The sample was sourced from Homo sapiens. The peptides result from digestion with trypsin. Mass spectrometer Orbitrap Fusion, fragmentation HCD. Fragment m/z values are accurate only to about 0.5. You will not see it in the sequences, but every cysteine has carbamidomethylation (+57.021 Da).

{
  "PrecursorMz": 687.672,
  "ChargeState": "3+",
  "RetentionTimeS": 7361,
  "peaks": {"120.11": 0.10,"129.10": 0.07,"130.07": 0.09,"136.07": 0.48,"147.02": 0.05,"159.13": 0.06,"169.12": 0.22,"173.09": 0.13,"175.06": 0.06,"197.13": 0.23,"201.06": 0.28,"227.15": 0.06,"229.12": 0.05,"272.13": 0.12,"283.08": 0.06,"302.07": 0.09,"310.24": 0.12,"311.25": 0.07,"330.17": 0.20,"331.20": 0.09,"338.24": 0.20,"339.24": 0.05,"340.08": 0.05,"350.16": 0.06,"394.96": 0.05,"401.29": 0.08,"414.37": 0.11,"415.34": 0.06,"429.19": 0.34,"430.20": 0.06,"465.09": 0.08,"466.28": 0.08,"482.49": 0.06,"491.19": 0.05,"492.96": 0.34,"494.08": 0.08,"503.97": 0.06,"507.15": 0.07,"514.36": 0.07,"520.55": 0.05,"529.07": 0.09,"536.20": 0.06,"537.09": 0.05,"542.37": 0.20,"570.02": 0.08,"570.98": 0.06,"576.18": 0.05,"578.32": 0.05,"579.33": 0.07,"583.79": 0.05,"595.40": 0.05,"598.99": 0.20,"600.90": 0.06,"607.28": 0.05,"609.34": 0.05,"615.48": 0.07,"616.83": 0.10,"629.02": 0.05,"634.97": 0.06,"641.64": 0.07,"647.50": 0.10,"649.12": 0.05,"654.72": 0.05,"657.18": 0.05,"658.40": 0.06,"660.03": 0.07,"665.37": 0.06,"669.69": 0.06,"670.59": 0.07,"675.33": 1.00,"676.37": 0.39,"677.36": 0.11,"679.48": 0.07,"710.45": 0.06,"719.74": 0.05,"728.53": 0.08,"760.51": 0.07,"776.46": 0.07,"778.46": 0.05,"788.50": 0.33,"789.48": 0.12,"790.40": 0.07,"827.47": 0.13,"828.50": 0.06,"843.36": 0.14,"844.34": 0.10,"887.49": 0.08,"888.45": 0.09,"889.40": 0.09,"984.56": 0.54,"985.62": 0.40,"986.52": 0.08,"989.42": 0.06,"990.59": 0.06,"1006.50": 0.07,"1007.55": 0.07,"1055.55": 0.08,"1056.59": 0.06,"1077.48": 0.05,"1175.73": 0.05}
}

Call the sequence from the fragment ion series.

Given a precursor m/z of 687.672 and a charge of 3+, the neutral mass equals 2059.994 Da.

y ions in order from the C-terminus, measured from water plus a proton (19.018):
y(n) 578.32: +559.30 = residues left unassigned
y(n) 675.33: +97.01 = P
y(n) 788.50: +113.17 = L/I
y(n) 887.49: +98.99 = V
y(n) 984.56: +97.07 = P
y(n) 1055.55: +70.99 = A
Intact peptide (MH+) less the final y ion: 1005.45 = residues left unassigned

For the b series, read from the N-terminus and start from a proton (1.007):
b2 201.06: +200.05 = a gap (could be A + E, or L/I + S, or T + V, in either order)
b3 330.17: +129.11 = E
b4 429.19: +99.02 = V
b5 542.37: +113.18 = L/I
b6 728.53: +186.16 = W
b7 843.36: +114.83 = D
b8 1006.50: +163.14 = Y
b9 1077.48: +70.98 = A

Combined: (200.05 Da)EVLWDYAPVLP(559.30 Da). These steps give only the mass of each gap. L stands for leucine or isoleucine, which have the same mass.

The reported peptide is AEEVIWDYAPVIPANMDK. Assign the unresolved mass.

AE weighs 200.080, for the gap of 200.05.
ANMDK weighs 559.242, for the gap of 559.30.
The peptide's calculated mass is 2059.992 Da.

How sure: 0.99
Peak identities:
197.13	y3++ +MDK
578.32	y5+ +AN
675.33	y6+ +P
338.24	y6++
788.50	y7+ +I
887.49	y8+ +V
984.56	y9+ +P
492.96	y9++
1055.55	y10+ +A
760.51	y13++ +WDY
201.06	b2+ +AE
330.17	b3+ +E
429.19	b4+ +V
542.37	b5+ +I
728.53	b6+ +W
843.36	b7+ +D
1006.50	b8+ +Y
1077.48	b9+ +A
129.10	y1-H2O+
130.07	y1-NH3+
173.09	a2+
302.07	a3+
136.07	imm Y
159.13	imm W
430.20	b4+ iso1
676.37	y6+ iso1
789.48	y7+ iso1
985.62	y9+ iso1
1056.59	y10+ iso1